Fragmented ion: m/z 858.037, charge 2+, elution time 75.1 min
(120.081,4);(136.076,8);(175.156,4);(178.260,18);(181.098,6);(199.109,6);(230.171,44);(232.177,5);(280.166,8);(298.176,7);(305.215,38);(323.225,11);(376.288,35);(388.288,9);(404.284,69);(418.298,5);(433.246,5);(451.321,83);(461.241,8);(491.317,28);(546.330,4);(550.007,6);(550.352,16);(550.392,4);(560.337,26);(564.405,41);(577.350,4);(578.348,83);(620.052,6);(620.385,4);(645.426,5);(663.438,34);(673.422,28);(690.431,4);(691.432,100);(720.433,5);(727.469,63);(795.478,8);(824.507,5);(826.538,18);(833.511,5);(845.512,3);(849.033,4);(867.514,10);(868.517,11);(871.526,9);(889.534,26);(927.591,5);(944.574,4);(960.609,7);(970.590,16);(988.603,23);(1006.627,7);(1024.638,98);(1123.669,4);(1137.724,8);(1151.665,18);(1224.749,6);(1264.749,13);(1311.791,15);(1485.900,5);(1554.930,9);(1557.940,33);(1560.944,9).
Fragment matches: y1 +K[TMTpro] = 451.32, y2 +L = 564.41, y3 +Y = 727.47, y4 +V = 826.54, y5 +T = 927.59, y6 +P = 1024.64, y7 +L = 1137.72, y8 +S = 1224.75, y9 +S = 1311.79, b1 +[TMTpro]-V = 404.28, b2 +S = 491.32, b3 +S = 578.35, b4 +L = 691.43, b6 +PT = 889.53, b7 +V = 988.60, b8 +Y = 1151.67, b9 +L = 1264.75, y6-H2O = 1006.63, b3-H2O = 560.34, b4-H2O = 673.42, b6-H2O = 871.53, b7-H2O = 970.59, a1 = 376.29, a3 = 550.35, a4 = 663.44, a7 = 960.61, a8 = 1123.67, precursor-H2O 2+ = 849.03, internal-PT-H2O = 181.10, internal-PT = 199.11, internal-SLP-H2O = 280.17, internal-SLP = 298.18, internal-PTVY = 461.24, Imm-Y = 136.08, whole tag = 305.22
First choice: [TMTpro]-VSSLPTVYLK[TMTpro]
How sure: confident
PTMs: a TMTpro tag on the N-terminus and a TMTpro tag on K10
Share of listed intensity explained: 79%
Bonds covered: 9 of 9

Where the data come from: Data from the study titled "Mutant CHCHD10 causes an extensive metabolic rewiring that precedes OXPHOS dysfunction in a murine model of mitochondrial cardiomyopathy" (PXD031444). This one is from Mus musculus. The sample: material: heart. Protease: trypsin. Spectra were recorded on Orbitrap Fusion Lumos using HCD fragmentation.